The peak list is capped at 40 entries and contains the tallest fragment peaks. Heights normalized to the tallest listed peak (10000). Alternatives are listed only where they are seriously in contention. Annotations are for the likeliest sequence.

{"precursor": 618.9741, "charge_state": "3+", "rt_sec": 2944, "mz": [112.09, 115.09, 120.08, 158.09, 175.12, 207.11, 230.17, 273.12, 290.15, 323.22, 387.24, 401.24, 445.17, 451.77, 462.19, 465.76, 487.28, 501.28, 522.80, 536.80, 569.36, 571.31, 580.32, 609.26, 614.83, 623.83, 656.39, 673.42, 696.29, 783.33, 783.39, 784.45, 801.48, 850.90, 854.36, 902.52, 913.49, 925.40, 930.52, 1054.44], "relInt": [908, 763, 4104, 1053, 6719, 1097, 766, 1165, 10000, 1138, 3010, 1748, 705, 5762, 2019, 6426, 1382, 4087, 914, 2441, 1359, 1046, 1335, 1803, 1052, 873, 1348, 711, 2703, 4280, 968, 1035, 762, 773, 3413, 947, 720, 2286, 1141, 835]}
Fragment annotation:
y1 +R: 175.12
y2 +D: 290.15
y4 +GD: 462.19
y5 +F: 609.26
y6 +S: 696.29
y7 +S: 783.33
y8 +A: 854.36
y9 +A: 925.40
y10 +E: 1054.44
b4: 673.42
b5 +Q: 801.48
b5++: 401.24
b6 +E: 930.52
b6++: 465.76
b7++ +A: 501.28
b8++ +A: 536.80
b9++ +S: 580.32
b10++ +S: 623.83
b13++ +FGD: 783.39
y1-NH3: 158.09
y2-NH3: 273.12
y4-NH3: 445.17
b3-NH3: 569.36
b4-NH3: 656.39
b5-NH3: 784.45
b6-NH3: 913.49
b9-H2O++: 571.31
b10-H2O++: 614.83
a6: 902.52
immonium R-NH3: 112.09
immonium F: 120.08
cleaved tag: 230.17
Rank 1: (+229.16)-RLSSQEAASSFGDDR
How sure: secure, 99%
Alternatives: none found
Share of listed intensity explained: 83%
Cleavages seen: 10 of 14
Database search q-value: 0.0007
Source protein: Propionyl-CoA carboxylase alpha chain, mitochondrial (PCCA, P05165)
Location: 243-257
Peptide ends: one end was not made by the enzyme
Order taken from the database: R1-S4, G12-D13

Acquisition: Sample species: Homo sapiens. Peptides were produced with trypsin as the protease. Data were collected with HCD fragmentation on Orbitrap Fusion.